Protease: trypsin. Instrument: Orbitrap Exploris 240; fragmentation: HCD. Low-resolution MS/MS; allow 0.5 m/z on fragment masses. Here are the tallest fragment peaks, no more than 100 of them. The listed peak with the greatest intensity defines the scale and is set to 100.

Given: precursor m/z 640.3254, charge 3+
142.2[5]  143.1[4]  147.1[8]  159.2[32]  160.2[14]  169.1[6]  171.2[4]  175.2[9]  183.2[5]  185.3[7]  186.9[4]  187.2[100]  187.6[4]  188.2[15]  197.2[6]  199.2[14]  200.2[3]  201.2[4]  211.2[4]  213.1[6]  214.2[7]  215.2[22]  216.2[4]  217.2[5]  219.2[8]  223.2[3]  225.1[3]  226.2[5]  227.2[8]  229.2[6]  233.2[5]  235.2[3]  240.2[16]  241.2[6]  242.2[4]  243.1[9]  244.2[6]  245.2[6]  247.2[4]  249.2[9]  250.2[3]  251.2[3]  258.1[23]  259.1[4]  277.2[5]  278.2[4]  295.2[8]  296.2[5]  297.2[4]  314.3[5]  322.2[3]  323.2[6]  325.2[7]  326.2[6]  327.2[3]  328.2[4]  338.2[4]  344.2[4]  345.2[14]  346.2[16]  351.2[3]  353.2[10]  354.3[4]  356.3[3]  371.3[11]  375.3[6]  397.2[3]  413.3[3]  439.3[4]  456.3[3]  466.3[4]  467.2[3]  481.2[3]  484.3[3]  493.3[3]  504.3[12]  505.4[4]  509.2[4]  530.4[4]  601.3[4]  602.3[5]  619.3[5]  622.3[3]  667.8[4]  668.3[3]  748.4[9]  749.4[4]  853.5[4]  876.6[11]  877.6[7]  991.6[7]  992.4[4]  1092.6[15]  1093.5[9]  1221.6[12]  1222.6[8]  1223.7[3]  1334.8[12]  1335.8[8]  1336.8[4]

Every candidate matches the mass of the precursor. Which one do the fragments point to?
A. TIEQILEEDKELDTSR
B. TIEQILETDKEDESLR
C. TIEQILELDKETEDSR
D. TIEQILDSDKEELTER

Selected: B, TIEQILETDKEDESLR.

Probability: 98%
Peak annotations: 175.2 -> y1 +R, 504.3 -> y4 +ESL, 619.3 -> y5 +D, 748.4 -> y6 +E, 876.6 -> y7 +K, 991.6 -> y8 +D, 1092.6 -> y9 +T, 1221.6 -> y10 +E, 1334.8 -> y11 +L, 215.2 -> b2 +TI, 344.2 -> b3 +E, 197.2 -> b2-H2O, 187.2 -> a2, 505.4 -> y4 isotope, 749.4 -> y6 isotope, 877.6 -> y7 isotope, 992.4 -> y8 isotope, 1093.5 -> y9 isotope, 1222.6 -> y10 isotope, 1335.8 -> y11 isotope